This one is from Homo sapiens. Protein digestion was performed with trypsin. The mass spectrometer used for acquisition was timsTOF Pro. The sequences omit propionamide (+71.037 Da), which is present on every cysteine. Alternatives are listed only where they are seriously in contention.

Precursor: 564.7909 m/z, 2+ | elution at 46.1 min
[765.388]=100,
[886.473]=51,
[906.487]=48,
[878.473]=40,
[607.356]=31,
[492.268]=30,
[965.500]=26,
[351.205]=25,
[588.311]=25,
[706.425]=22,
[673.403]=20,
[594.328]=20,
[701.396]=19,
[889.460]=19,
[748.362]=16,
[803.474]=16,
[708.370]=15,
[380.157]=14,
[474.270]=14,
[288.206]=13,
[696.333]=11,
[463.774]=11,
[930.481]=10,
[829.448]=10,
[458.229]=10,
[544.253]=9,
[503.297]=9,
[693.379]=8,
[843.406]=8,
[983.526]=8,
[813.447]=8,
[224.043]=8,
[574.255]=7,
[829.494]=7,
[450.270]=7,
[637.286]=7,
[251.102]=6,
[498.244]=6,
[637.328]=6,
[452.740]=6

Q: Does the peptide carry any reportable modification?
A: No modification to report.

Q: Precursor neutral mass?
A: First m/z − 1.00728, then × 2: 1127.567 Da.

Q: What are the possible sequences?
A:
- YSIGNGSVFGK, 99%

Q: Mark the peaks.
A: 765.388 -> y8 | 878.473 -> y9 | 965.500 -> y10 | 351.205 -> y3 | 594.328 -> y6 | 748.362 -> y8-NH3 | 708.370 -> y7 | 574.255 -> b6-H2O | 450.270 -> y4 | 251.102 -> b2